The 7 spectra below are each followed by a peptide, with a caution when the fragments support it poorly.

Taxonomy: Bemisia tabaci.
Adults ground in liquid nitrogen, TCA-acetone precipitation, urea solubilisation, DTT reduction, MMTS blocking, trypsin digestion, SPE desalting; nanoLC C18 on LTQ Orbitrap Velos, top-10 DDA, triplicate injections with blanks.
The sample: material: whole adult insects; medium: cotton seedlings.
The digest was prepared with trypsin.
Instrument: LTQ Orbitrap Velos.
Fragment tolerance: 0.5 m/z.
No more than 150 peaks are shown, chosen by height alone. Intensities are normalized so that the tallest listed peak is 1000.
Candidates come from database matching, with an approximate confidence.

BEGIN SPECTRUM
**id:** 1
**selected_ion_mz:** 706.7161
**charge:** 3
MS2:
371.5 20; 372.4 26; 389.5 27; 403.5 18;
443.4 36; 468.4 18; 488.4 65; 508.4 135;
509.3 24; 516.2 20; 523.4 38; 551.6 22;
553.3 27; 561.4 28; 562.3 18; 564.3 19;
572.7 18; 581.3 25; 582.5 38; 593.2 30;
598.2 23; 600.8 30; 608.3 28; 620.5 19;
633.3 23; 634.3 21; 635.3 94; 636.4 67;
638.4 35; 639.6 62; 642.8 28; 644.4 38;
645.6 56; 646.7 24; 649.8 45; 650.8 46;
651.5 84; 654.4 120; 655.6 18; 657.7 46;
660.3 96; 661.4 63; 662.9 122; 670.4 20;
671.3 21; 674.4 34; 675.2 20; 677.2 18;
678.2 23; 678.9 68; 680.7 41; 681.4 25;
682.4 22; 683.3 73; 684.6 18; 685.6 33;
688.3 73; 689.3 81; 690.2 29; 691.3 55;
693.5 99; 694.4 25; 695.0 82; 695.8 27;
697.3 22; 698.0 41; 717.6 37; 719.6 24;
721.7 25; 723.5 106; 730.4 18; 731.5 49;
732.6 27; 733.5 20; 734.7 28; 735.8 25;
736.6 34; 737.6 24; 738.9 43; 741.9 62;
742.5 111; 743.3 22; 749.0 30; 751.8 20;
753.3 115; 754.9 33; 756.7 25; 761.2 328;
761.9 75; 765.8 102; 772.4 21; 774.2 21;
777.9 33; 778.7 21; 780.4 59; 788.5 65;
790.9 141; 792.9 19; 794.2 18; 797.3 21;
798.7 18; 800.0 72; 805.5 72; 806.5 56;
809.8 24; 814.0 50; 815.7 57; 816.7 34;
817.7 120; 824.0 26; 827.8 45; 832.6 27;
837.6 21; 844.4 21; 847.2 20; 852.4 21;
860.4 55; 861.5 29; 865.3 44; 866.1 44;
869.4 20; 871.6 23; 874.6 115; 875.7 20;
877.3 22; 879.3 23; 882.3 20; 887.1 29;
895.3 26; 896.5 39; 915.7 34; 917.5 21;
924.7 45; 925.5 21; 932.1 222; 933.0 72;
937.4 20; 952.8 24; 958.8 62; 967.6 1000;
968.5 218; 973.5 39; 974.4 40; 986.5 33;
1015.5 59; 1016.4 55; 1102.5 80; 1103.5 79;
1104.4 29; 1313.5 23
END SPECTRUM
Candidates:
  VGQ(+0.98)YLVAELEPIVAFVQNK, 15%
  VGQYLVAELEPIVAFVQNK at M+1, 10%
  VGQYLVAELEPIVAFVQN(+0.98)K, 5%
  anything else, 70%
Interpreted peaks (first sequence):
- 508.4: y9++
- 635.3: y5
- 689.3: y6-NH3
- 690.2: y6-NH3 iso1
- 742.5: b14++
- 805.5: y7
- 974.4: b9

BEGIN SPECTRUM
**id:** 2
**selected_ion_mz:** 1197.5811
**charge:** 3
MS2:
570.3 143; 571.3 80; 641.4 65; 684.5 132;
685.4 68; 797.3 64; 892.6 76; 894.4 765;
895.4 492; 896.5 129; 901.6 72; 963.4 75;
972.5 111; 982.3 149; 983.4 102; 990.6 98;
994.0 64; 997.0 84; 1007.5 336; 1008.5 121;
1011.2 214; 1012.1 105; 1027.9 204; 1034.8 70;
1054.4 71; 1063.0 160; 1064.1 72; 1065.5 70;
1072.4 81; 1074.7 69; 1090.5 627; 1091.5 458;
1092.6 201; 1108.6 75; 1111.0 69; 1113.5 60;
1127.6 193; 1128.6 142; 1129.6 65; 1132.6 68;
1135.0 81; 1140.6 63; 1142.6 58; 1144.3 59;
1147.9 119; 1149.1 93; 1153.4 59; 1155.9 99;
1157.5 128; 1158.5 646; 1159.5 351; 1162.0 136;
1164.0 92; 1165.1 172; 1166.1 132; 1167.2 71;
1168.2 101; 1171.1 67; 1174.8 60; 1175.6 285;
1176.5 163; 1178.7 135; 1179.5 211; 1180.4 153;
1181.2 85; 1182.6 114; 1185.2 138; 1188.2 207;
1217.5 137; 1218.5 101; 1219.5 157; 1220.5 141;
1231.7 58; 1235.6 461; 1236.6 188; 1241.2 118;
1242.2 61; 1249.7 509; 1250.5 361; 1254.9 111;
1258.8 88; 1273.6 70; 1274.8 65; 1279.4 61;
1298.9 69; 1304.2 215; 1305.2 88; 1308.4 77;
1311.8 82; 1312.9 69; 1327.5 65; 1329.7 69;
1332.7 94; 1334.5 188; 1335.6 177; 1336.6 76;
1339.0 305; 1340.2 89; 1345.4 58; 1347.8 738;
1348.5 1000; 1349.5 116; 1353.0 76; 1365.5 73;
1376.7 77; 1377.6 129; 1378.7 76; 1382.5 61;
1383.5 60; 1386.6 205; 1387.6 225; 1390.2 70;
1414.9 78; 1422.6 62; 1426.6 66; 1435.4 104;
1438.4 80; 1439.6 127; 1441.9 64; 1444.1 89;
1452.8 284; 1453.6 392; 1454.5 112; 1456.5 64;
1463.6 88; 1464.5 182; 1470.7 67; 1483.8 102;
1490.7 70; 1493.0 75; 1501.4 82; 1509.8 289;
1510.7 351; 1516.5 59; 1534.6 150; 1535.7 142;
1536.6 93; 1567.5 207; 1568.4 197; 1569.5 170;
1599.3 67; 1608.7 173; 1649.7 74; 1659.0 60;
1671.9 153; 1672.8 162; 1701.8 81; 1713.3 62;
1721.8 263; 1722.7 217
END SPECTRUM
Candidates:
  DAPPEHSTFPLDMEPEFIAEDEPVPIN(+0.98)PVQVK at M+2, 50%
  DAPPEHSTFPLDMEPEFIAEDEPVPINPVQVK at M+3, 25%
  DAPPEHSTFPLDMEPEFIAEDEPVPINPVQ(+0.98)VK at M+2, 15%
A deamidated peptide is hard to tell from a heavier isotope of the unmodified one.
Interpreted peaks (first sequence):
- 570.3: y5
- 982.3: b9
- 983.4: b9 iso1
- 1063.0: b19++
- 1127.6: b20++
- 1185.2: b21++
- 1249.7: b22++
- 1304.2: y23++
- 1347.8: b24++
- 1377.6: y24++
- 1452.8: b26++
- 1510.7: b27++
- 1701.8: y30++
- 1721.8: b31++

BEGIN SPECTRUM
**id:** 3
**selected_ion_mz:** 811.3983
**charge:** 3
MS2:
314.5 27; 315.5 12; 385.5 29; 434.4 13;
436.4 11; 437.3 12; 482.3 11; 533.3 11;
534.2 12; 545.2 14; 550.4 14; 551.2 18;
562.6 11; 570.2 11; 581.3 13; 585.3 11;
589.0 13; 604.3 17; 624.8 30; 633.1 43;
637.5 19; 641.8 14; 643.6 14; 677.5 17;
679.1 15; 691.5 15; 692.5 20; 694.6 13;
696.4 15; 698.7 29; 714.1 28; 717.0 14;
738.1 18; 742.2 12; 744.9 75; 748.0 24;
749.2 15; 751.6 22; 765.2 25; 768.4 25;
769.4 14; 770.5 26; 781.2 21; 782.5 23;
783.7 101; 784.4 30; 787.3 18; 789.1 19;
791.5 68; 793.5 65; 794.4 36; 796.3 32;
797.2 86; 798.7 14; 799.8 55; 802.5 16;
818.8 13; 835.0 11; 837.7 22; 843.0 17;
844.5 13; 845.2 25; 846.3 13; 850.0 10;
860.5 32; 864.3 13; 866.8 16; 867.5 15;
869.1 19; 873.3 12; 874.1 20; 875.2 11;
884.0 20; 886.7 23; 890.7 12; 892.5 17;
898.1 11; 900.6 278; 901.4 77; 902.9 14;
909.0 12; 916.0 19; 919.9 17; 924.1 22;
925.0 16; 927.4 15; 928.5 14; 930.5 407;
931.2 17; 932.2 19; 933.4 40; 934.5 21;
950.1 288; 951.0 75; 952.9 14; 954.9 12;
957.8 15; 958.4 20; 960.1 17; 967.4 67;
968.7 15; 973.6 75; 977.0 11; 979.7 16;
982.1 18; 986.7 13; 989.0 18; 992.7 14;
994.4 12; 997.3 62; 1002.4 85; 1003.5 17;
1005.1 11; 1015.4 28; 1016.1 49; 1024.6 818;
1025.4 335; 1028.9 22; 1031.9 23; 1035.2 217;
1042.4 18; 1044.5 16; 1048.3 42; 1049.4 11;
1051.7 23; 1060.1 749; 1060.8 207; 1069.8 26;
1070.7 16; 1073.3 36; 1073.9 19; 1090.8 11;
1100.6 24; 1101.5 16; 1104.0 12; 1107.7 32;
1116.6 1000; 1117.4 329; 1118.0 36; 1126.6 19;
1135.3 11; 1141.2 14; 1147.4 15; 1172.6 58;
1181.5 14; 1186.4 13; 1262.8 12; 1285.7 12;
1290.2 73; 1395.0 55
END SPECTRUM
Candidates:
  AELAC(+45.99)VYAALVLVDDDVAVTGEK with a sodium ion in place of a proton (+21.982 Da); the site is not settled, 90%
Interpreted peaks:
- 748.0: y14++
- 783.7: y15++
- 796.3: b7
- 900.6: y17++
- 933.4: y9
- 934.5: y9 iso1
- 950.1: y18++
- 1024.6: y19++
- 1060.1: y20++
- 1116.6: y21++

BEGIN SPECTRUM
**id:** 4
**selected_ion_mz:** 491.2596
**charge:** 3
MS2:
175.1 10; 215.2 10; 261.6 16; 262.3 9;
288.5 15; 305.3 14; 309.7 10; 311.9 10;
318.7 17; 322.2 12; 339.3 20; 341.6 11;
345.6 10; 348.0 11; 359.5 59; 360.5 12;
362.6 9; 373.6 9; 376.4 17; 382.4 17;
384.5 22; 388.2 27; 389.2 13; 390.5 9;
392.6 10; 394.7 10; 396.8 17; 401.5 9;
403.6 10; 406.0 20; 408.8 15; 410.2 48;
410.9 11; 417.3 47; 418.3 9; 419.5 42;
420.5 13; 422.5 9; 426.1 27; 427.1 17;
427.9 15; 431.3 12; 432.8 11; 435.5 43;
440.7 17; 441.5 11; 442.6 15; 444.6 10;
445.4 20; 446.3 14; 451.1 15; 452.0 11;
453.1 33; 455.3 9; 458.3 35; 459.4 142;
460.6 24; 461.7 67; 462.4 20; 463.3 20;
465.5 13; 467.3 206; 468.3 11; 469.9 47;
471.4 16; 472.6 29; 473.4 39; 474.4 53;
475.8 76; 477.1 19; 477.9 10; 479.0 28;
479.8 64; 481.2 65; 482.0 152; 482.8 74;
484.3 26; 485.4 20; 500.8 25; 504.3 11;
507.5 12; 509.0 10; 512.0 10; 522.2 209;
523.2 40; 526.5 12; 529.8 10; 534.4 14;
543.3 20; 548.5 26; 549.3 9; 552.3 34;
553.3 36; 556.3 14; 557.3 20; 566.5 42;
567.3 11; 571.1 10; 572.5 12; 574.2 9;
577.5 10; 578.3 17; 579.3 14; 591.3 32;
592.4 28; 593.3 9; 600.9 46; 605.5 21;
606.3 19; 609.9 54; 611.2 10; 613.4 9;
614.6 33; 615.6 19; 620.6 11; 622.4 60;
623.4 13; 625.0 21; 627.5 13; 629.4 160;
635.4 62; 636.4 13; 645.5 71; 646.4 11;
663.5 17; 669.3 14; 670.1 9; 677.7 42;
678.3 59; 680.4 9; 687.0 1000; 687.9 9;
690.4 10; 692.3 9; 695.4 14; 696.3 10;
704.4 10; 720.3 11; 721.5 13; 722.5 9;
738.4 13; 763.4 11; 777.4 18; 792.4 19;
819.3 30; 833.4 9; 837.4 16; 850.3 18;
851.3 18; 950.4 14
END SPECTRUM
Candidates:
  VN(+0.98)GGGHVSQIYAIR, 99%
Theoretical neutral mass: 1470.7579 Da
Precursor mass error: -0.6 ppm
Cleavages seen: 7 of 13
Interpreted peaks:
- 522.2: y4
- 557.3: b11++
- 600.9: y11++
- 622.4: b7
- 623.4: b7 iso1
- 629.4: y12++
- 635.4: y5
- 636.4: y5 iso1
- 687.0: y13++

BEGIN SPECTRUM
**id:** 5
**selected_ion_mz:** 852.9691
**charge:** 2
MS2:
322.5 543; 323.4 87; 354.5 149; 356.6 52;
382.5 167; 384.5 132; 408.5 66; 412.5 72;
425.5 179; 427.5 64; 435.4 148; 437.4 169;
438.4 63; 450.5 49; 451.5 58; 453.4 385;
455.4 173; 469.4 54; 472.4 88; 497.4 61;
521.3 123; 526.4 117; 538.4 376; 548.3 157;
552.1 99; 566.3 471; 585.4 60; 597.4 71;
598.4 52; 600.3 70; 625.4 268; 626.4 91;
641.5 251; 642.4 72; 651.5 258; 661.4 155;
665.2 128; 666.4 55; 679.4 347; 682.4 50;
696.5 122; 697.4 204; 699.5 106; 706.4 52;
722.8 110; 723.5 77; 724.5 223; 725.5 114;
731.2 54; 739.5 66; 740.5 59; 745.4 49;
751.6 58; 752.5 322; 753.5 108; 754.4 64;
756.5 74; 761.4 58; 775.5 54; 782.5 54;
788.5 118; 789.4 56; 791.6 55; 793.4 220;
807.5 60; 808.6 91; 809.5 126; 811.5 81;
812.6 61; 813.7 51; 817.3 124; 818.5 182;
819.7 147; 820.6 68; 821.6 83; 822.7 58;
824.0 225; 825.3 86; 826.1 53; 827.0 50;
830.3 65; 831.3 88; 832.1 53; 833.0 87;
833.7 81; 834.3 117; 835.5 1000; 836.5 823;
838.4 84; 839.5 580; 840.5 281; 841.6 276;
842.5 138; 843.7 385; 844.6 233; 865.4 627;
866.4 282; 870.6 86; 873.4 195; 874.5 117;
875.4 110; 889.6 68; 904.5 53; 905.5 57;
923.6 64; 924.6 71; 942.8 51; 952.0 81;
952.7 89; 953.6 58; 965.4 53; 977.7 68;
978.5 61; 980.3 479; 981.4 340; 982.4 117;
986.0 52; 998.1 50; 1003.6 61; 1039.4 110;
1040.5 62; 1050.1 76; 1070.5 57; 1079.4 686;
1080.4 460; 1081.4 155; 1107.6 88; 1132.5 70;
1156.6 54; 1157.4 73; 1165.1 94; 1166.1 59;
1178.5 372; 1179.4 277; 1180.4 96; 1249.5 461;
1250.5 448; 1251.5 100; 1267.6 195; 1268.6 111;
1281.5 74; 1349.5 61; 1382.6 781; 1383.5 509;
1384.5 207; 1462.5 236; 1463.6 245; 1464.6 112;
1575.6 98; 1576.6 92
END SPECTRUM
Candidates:
  KLGGVAVVDLSLDDFR at M+1, 99%
Theoretical neutral mass: 1702.9254 Da
Cleavages seen: 12 of 15
Interpreted peaks:
- 437.4: y3 or b5-H2O
- 455.4: b5
- 526.4: b6
- 552.1: y4
- 597.4: a7
- 625.4: b7
- 626.4: b7 iso1
- 665.2: y5
- 666.4: y5 iso1
- 706.4: b8-H2O
- 724.5: b8
- 725.5: b8 iso1
- 752.5: y6
- 753.5: y6 iso1
- 788.5: y15++
- 839.5: b9
- 840.5: b9 iso1
- 843.7: parent-H2O++
- 865.4: y7
- 866.4: y7 iso1
- 952.7: b10
- 953.6: b10 iso1
- 980.3: y8
- 981.4: y8 iso1
- 1039.4: b11
- 1040.5: b11 iso1
- 1079.4: y9
- 1080.4: y9 iso1
- 1178.5: y10
- 1179.4: y10 iso1
- 1249.5: y11
- 1250.5: y11 iso1
- 1267.6: b13
- 1268.6: b13 iso1
- 1382.6: b14
- 1383.5: b14 iso1
- 1462.5: y14
- 1463.6: y14 iso1

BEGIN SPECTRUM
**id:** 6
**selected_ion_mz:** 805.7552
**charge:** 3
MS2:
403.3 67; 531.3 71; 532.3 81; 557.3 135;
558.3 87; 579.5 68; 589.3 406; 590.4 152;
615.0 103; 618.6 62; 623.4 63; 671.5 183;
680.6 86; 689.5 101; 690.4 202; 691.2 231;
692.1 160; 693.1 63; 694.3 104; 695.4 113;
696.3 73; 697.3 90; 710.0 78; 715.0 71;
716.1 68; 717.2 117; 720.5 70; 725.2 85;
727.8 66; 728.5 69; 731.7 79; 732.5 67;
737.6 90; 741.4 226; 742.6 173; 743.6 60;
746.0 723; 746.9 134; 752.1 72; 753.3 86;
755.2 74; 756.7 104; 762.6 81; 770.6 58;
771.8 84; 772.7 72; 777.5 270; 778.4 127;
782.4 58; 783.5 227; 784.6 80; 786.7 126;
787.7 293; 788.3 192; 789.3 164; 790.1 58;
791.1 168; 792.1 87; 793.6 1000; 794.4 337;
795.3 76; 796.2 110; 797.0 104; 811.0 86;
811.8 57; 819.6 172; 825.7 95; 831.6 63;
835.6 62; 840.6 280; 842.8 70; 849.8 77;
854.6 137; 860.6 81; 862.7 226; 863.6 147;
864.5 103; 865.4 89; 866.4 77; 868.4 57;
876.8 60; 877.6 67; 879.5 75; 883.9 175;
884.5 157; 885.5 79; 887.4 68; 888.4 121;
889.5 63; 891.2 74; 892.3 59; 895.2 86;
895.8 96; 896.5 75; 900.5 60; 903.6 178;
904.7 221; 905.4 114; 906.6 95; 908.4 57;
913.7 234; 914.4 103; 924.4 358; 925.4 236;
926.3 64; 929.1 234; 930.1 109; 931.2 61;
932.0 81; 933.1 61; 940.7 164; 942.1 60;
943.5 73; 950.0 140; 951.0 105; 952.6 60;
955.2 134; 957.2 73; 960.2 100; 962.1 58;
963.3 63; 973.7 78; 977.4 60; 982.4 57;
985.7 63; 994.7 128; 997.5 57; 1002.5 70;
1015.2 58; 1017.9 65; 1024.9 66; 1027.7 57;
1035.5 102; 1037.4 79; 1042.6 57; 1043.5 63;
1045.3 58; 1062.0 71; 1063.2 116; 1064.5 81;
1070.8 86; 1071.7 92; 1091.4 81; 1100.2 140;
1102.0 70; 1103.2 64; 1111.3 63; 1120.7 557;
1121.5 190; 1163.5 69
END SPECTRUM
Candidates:
  DHGVPEDSIILSNLFSTPFAVR at M+1, 99%
Theoretical neutral mass: 2413.2278 Da
Cleavages seen: 7 of 21
Interpreted peaks:
- 589.3: y5
- 590.4: y5 iso1
- 689.5: b13++
- 690.4: y6
- 746.0: b14++
- 777.5: y7
- 778.4: y7 iso1
- 819.6: b15++
- 913.7: b17++
- 924.4: y8
- 925.4: y8 iso1
- 955.2: y17++
- 1035.5: b19++ or a10
- 1120.7: b21++

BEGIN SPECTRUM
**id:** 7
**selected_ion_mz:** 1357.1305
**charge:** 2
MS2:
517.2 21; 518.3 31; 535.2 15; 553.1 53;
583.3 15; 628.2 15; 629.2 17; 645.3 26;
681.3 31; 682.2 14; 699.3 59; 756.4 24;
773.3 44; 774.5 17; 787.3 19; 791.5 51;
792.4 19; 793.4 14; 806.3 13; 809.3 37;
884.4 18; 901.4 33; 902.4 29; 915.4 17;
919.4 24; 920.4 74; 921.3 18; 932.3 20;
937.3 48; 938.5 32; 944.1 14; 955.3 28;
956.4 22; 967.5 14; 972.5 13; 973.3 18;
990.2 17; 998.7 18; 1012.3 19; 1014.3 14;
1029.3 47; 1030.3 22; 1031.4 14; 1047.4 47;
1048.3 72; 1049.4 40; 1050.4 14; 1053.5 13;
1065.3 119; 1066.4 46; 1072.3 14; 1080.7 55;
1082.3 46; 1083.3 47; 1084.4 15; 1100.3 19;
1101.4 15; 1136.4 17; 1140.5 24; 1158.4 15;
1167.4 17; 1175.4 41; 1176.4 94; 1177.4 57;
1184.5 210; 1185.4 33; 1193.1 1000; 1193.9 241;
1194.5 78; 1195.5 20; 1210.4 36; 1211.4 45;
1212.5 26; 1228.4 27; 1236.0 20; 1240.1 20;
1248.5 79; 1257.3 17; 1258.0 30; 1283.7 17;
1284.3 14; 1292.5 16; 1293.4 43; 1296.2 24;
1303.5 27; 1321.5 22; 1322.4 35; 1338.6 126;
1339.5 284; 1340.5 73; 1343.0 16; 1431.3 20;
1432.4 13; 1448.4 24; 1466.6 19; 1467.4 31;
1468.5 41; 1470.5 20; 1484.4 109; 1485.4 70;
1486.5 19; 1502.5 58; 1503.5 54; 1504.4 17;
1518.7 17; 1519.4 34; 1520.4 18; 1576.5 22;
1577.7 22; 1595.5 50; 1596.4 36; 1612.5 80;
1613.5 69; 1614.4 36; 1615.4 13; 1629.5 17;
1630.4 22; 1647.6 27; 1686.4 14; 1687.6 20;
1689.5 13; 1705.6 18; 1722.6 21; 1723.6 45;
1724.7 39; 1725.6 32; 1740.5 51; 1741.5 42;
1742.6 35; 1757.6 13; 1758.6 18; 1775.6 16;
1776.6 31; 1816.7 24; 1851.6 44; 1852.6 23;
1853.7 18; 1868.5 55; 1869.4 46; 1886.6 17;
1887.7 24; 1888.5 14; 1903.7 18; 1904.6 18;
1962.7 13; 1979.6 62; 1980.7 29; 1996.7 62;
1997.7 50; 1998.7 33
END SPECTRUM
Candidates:
  QAQPQYQQQQQYQQ(+0.98)QQQYDQK, 35%
  QAQPQYQQQQQYQQQQQYDQK at M+1, 15%
  Q(+0.98)AQPQYQQQQQYQQQQQYDQK, 15%
  QAQPQYQQQQQYQQQ(+0.98)QQYDQK, 5%
  anything else, 30%
A deamidated peptide is hard to tell from a heavier isotope of the unmodified one.
Interpreted peaks (first sequence):
- 681.3: y5
- 682.2: y5 iso1
- 699.3: b6-NH3
- 809.3: y6
- 919.4: y7-H2O
- 920.4: y7-NH3
- 921.3: y7-NH3 iso1
- 937.3: y7
- 938.5: y7 iso1
- 955.3: b8-NH3
- 1048.3: y8-H2O
- 1082.3: b9-H2O
- 1083.3: b9-NH3
- 1084.4: b9-NH3 iso1
- 1176.4: y9-H2O
- 1184.5: y18-H2O++
- 1193.1: y18++
- 1194.5: y9
- 1195.5: y9 iso1
- 1210.4: b10-H2O
- 1211.4: b10-NH3
- 1212.5: b10-NH3 iso1
- 1228.4: b10
- 1338.6: b11-H2O
- 1339.5: b11-NH3 or y10-H2O
- 1468.5: y11-NH3
- 1502.5: b12-NH3
- 1503.5: b12-NH3 iso1
- 1647.6: b13
- 1723.6: y13-H2O
- 1776.6: b14
- 1887.7: b15-NH3